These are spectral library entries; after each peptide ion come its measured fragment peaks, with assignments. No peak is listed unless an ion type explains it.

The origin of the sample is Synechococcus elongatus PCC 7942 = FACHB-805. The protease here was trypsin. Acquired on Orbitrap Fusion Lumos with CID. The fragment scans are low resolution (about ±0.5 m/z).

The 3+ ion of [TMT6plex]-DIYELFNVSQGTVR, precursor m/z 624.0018
612.46|100 <b8^2>, 647.34|65 <y6>
863.42|29 <b5>, 505.87|27 <b6^2>
432.27|25 <y4>, 560.33|16 <y5>
750.41|16 <b4>, 648.35|15 <y6 13C>
562.66|14 <b7^2>, 839.64|14 <b13-H2O^2>
860.44|12 <y8>, 746.45|12 <y7>
748.58|11 <b11^2>, 655.98|10 <b9^2>
864.41|10 <b5 13C>, 799.08|9 <b12^2>
375.22|7 <y3>, 458.21|6 <b2>
504.40|6 <y9^2>, 629.38|5 <y6-H2O>
861.50|5 <y8 13C>, 1124.52|5 <b7>
751.37|5 <b4 13C>, 747.49|5 <y7 13C>
561.32|5 <y5 13C>, 274.19|4 <y2>
1125.50|3 <b7 13C>, 433.25|3 <y4 13C>
459.33|1 <b2 13C>, 1007.55|1 <y9>
ID confidence: high, 99%

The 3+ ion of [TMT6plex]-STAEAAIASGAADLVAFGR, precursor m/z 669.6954
815.16|100 <b16^2>, 779.30|75 <b15^2>
450.29|64 <y4>, 730.07|50 <b14^2>
379.24|50 <y3>, 888.62|40 <b17^2>
472.92|38 <b8^2>, 580.24|35 <b11^2>
437.35|29 <b7^2>, 535.91|27 <b10-H2O^2>
549.37|24 <y5>, 777.43|22 <y7>
848.47|19 <y8>, 873.51|19 <b7>
380.41|17 <y3 13C>, 516.40|12 <b9^2>
944.57|10 <b8>, 451.28|10 <y4 13C>
1063.54|10 <y11>, 976.53|10 <y10>
919.56|10 <y9>, 232.08|10 <y2>
849.56|9 <y8 13C>, 662.52|9 <y6>
917.16|8 <b18^2>, 874.47|8 <b7 13C>
550.35|7 <y5 13C>, 1064.57|6 <y11 13C>
689.39|5 <b5>, 945.59|4 <b8 13C>
571.48|4 <b11-H2O^2>, 977.59|4 <y10 13C>
544.82|4 <b10^2>, 673.51|3 <b13^2>
920.65|3 <y9 13C>, 1031.60|3 <b9>
1134.54|3 <y12>, 720.93|3 <b14-H2O^2>
618.47|3 <b4>, 663.44|2 <y6 13C>
624.38|2 <y13^2>, 690.45|2 <b5 13C>
1135.72|1 <y12 13C>
ID confidence: high, 99%